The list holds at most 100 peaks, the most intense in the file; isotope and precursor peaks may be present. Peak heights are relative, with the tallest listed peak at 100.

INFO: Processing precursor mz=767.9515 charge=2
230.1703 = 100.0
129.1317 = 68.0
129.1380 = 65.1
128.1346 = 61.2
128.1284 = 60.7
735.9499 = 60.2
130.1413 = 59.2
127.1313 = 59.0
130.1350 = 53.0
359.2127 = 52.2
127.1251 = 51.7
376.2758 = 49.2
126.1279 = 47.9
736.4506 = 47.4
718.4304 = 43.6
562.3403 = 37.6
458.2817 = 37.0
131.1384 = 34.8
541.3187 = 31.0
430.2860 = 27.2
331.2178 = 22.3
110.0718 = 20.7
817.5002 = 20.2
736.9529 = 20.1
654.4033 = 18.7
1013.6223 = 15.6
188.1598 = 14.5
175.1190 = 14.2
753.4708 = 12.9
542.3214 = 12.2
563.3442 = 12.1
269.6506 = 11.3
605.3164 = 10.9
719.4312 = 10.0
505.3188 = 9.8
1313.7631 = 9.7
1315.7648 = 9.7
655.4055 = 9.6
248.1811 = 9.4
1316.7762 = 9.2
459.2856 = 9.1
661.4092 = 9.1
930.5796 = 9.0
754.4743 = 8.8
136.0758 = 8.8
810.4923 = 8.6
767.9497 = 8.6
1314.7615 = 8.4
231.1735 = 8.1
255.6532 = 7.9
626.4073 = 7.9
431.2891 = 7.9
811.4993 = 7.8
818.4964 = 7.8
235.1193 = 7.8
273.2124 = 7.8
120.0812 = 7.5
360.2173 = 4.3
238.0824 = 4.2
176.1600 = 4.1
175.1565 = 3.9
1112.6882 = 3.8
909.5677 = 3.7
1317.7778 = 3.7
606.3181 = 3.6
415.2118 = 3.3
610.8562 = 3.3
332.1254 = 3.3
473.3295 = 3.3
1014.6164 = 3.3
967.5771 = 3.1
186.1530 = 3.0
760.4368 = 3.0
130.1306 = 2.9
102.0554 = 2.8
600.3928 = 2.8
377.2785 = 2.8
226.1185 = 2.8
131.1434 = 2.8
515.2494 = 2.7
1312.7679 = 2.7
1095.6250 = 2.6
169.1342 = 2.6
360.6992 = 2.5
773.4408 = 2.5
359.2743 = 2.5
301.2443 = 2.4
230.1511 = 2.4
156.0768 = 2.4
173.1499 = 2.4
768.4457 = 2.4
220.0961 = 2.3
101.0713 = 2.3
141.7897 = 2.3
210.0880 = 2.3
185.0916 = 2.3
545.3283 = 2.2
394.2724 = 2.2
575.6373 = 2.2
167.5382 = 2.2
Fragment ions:
376.2758  y1
505.3188  y2
562.3403  y3
661.4092  y4
718.4304  y5
817.5002  y6
930.5796  y7
359.2127  b1
458.2817  b2
605.3164  b3
1013.6223  y8-CH4SO
1112.6882  y9-CH4SO
541.3187  b3-CH4SO
654.4033  b4-CH4SO
753.4708  b5-CH4SO
810.4923  b6-CH4SO
909.5677  b7-CH4SO
1095.6250  b9-CH4SO
331.2178  a1
430.2860  a2
735.9499  precursor-CH4SO 2+
767.9497  precursor 2+
102.0554  imm. E
230.1703  whole tag
126.1279  reporter ion
127.1251  reporter ion
127.1313  reporter ion
128.1284  reporter ion
128.1346  reporter ion
129.1317  reporter ion
129.1380  reporter ion
130.1306  reporter ion
130.1350  reporter ion
130.1413  reporter ion
131.1384  reporter ion
131.1434  reporter ion
231.1735  whole tag M+1
360.2173  b1 M+1
377.2785  y1 M+1
431.2891  a2 M+1
459.2856  b2 M+1
542.3214  b3-CH4SO M+1
563.3442  y3 M+1
606.3181  b3 M+1
655.4055  b4-CH4SO M+1
719.4312  y5 M+1
736.4506  precursor-CH4SO 2+ M+1
736.9529  precursor-CH4SO 2+ M+2
754.4743  b5-CH4SO M+1
768.4457  precursor 2+ M+1
811.4993  b6-CH4SO M+1
818.4964  y6 M+1
Shortlist:
1) (+229.16)-EVM(+15.99)IVGVGEK(+229.16) (0.99)
Formula: C62[13C]8H121N13[15N]2O20S; Precursor mass error: +2.8 ppm; Cleavages seen: 9 of 9; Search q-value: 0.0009; Taxon: Mus musculus; Stretches of unproven order: none

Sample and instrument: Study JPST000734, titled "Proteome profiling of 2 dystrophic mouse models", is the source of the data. In terms of species, the sample is from Mus musculus. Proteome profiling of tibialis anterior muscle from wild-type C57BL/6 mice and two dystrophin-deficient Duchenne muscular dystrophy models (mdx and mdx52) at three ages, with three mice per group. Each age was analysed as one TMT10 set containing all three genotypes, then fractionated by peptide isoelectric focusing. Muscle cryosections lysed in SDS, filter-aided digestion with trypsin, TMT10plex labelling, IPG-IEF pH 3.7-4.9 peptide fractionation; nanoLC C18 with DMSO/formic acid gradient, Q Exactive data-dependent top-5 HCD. Conditions of this sample: strain: C57BL/6 background; material: tibialis anterior muscle; health: mixed: healthy and Duchenne muscular dystrophy models; multiplexed genotypes: wild type, mdx, mdx52 (3 mice each); fraction: IEF fraction 72. Proteins were proteolysed with trypsin. The instrument was Q Exactive, and the fragmentation method was HCD.